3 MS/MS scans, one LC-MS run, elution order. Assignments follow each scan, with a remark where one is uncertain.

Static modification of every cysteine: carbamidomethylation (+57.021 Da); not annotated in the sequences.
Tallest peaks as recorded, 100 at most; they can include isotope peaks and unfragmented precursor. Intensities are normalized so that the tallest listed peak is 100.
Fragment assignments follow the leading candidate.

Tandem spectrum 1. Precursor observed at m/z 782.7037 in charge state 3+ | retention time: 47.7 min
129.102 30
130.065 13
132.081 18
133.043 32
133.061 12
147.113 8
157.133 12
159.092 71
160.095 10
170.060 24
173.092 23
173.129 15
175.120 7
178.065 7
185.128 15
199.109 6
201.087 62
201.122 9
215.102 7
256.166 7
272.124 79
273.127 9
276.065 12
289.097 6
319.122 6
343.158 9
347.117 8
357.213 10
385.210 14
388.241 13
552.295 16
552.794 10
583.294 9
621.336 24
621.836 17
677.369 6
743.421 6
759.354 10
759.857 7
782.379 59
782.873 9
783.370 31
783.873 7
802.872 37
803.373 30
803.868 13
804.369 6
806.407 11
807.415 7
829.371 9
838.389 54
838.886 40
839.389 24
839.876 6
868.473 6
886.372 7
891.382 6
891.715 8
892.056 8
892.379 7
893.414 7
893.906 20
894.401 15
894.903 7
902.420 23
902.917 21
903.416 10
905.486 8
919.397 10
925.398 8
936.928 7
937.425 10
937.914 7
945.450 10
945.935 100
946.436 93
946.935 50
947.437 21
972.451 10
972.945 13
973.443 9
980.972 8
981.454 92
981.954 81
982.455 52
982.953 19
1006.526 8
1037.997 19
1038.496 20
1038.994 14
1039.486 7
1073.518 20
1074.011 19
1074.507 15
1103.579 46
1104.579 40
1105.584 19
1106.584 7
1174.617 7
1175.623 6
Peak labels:
- y(1), 175.120
- y(3), 388.241
- y(13)++, 759.354
- y(14)++, 802.872
- y(15)++, 838.389
- y(16)++, 902.420
- y(17)++, 945.935
- y(18)++, 981.454
- y(19)++, 1037.997
- y(20)++, 1073.518
- b(2), 201.087
- b(3), 272.124
- b(4), 385.210
- y(5)-NH3, 583.294
- y(8)-NH3, 868.473
- y(16)-H2O++, 893.414
- y(16)-NH3++, 893.906
- y(17)-H2O++, 936.928
- y(17)-NH3++, 937.425
- y(18)-H2O++, 972.451
- y(18)-NH3++, 972.945
- a(2), 173.092
- a(4), 357.213
- internal AL-CO, 157.133
- internal AL, 185.128
- internal ALA, 256.166
- internal CD, 276.065
- C(cam) immonium, 133.043
- b(3) isotope, 273.127
- y(13)++ isotope, 759.857
- y(14)++ isotope, 803.373
- y(14)++ 2nd isotope, 803.868
- y(14)++ 3rd isotope, 804.369
- y(15)++ isotope, 838.886
- y(15)++ 2nd isotope, 839.389
- y(16)-NH3++ isotope, 894.401
- y(16)-NH3++ 2nd isotope, 894.903
- y(16)++ isotope, 902.917
- y(16)++ 2nd isotope, 903.416
- y(17)++ isotope, 946.436
- y(17)++ 2nd isotope, 946.935
- y(17)++ 3rd isotope, 947.437
- y(18)-NH3++ isotope, 973.443
- y(18)++ isotope, 981.954
- y(18)++ 2nd isotope, 982.455
- y(18)++ 3rd isotope, 982.953
- y(19)++ isotope, 1038.496
- y(19)++ 2nd isotope, 1038.994
- y(20)++ isotope, 1074.011
- y(20)++ 2nd isotope, 1074.507
Ranked matches: {"AEALASQASCDN[Deamidated]EIVSVPDRGR": "65%", "AEALASQ[Deamidated]ASCDNEIVSVPDRGR": "5%"}

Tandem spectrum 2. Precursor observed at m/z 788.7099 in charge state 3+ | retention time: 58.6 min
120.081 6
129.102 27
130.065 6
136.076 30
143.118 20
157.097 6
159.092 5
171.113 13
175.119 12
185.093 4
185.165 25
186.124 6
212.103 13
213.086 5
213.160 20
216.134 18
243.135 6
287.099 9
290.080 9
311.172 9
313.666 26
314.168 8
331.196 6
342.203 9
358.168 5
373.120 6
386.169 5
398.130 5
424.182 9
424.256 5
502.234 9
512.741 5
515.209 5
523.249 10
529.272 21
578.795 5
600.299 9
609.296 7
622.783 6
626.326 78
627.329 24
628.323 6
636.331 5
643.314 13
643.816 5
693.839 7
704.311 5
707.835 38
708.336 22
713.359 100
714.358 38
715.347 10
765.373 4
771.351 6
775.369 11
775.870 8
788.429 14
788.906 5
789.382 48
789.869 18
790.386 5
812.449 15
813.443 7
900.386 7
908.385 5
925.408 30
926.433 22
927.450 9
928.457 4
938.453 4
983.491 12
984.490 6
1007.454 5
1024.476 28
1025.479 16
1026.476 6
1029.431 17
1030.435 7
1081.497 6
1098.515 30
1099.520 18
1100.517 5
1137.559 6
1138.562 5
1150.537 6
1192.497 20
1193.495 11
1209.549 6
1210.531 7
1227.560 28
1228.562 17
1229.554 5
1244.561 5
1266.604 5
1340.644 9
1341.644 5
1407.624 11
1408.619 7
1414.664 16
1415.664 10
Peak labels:
- y(1), 175.119
- y(4), 529.272
- y(5), 626.326
- y(5)++, 313.666
- y(6), 713.359
- y(9), 983.491
- y(10), 1098.515
- y(11), 1227.560
- y(12), 1340.644
- b(2), 213.160
- b(3), 342.203
- b(4), 502.234
- b(8), 925.408
- b(9), 1024.476
- b(10), 1137.559
- b(11), 1266.604
- y(5)-NH3, 609.296
- y(10)-NH3, 1081.497
- y(11)-H2O, 1209.549
- y(11)-NH3, 1210.531
- b(8)-NH3, 908.385
- b(9)-NH3, 1007.454
- a(2), 185.165
- internal SP-CO, 157.097
- internal SP, 185.093
- internal PN, 212.103
- internal PD, 213.086
- internal LE, 243.135
- internal N[Deamidated]GN, 287.099
- internal EC, 290.080
- internal PNV, 311.172
- internal CPD, 373.120
- internal N[Deamidated]GNV, 386.169
- internal PDPN, 424.182
- internal PNVL, 424.256
- internal PDPNV, 523.249
- internal PDPNVL, 636.331
- y(5)++ isotope, 314.168
- y(5) isotope, 627.329
- y(6) isotope, 714.358
- y(9) isotope, 984.490
- b(9) isotope, 1025.479
- b(9) 2nd isotope, 1026.476
- y(10) isotope, 1099.520
- y(10) 2nd isotope, 1100.517
- b(10) isotope, 1138.562
- y(11) isotope, 1228.562
- y(11) 2nd isotope, 1229.554
- y(12) isotope, 1341.644
Ranked matches: {"IVECPDPNVLEN[Deamidated]GNVSPPQER": "90%", "IVECPDPNVLENGN[Deamidated]VSPPQER": "5%"}

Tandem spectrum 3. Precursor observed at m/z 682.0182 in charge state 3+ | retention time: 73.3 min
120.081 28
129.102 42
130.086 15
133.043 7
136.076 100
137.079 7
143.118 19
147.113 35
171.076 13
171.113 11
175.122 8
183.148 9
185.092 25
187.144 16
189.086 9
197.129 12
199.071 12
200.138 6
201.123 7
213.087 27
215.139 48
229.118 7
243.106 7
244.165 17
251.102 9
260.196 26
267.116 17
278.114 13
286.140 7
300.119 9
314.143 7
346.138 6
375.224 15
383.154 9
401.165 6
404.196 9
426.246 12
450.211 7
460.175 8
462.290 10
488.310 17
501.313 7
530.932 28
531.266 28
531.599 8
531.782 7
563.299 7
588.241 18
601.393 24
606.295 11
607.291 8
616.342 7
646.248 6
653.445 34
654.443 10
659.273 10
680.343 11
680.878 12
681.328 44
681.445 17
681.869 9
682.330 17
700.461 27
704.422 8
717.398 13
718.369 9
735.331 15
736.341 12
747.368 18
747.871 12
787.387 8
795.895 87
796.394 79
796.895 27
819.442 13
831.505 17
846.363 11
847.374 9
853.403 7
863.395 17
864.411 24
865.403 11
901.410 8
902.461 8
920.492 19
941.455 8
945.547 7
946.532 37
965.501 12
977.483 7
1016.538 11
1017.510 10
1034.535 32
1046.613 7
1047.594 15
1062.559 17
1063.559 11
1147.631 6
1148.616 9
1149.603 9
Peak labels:
- y(1), 175.122
- y(4), 501.313
- y(5), 616.342
- y(6), 717.398
- y(8), 965.501
- y(9), 1062.559
- y(9)++, 531.782
- y(10), 1149.603
- F immonium, 120.081
- y(9) isotope, 1063.559
Ranked matches: {"HTLN[Deamidated]VDITSPTFTDVNLR": "50%"}

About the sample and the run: The specimen is from Dicentrarchus labrax. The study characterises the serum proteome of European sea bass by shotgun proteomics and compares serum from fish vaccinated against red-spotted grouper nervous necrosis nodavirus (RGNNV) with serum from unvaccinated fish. Experimental condition: material: blood serum. Protease for the digest: trypsin. The measurements were made on Orbitrap Exploris 480.